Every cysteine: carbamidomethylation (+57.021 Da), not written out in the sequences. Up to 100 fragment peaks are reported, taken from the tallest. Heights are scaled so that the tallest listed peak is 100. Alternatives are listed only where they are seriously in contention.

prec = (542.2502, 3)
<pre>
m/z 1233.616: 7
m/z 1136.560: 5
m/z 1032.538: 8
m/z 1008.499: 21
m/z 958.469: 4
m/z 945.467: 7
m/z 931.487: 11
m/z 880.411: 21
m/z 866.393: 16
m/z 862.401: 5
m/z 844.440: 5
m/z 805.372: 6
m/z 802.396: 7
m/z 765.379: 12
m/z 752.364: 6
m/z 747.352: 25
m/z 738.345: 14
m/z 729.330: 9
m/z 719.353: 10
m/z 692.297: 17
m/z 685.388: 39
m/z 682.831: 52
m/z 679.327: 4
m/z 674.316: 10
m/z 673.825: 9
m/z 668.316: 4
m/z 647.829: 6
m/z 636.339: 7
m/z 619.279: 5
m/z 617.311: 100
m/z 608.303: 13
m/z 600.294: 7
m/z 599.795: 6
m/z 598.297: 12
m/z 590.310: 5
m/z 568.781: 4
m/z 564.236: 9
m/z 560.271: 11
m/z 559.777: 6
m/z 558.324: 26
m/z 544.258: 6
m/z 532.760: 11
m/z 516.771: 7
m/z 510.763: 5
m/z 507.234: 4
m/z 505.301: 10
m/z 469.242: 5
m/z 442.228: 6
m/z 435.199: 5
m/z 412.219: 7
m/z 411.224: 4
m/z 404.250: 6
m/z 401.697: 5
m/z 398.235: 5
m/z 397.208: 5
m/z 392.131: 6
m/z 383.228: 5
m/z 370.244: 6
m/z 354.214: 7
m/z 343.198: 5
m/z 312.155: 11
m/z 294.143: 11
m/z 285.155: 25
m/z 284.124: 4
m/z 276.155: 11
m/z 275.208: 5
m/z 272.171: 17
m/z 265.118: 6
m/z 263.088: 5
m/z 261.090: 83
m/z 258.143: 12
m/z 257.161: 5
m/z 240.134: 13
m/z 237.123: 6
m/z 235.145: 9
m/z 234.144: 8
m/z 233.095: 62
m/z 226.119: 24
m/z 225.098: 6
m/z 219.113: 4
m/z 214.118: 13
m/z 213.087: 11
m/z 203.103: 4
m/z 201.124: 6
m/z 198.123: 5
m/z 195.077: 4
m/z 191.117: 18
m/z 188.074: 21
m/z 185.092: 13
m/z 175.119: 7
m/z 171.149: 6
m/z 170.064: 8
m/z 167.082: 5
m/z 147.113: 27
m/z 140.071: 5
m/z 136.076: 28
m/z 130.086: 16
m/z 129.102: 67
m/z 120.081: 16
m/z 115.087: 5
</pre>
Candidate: MEMPQKDEMTKEK [0.99]
Elemental formula: C66H113N17O24S3 | Monoisotopic mass: 1623.7307 Da | Mass error: -1.2 ppm | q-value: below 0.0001 | Protein: Uncharacterized protein (A0A7M7IMA8) | Location: 441-453 | Measured neutral mass: 1623.729 Da | Residues whose order the peaks leave open: none
Ions assigned: 129.102 is y1-H2O, 130.086 is y1-NH3, 147.113 is y1, 198.123 is internal PQ-CO, 226.119 is internal PQ, 233.095 is a2, 257.161 is internal QK, 258.143 is y2-H2O, 261.090 is b2, 276.155 is y2, 354.214 is internal PQK, 392.131 is b3, 404.250 is y3, 469.242 is internal PQKD, 505.301 is y4, 559.777 is y9-H2O^2, 560.271 is y9-NH3^2, 568.781 is y9^2, 608.303 is y10-H2O^2, 617.311 is y10^2, 636.339 is y5, 673.825 is y11-H2O^2, 674.316 is y11-NH3^2, 682.831 is y11^2, 738.345 is y12-H2O^2, 747.352 is y12^2, 765.379 is y6, 862.401 is y7-H2O, 880.411 is y7, 1008.499 is y8, 1136.560 is y9, 1233.616 is y10

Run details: Sampled organism(s): Nasonia vitripennis. Digestion protease: trypsin. Instrument: Q Exactive HF.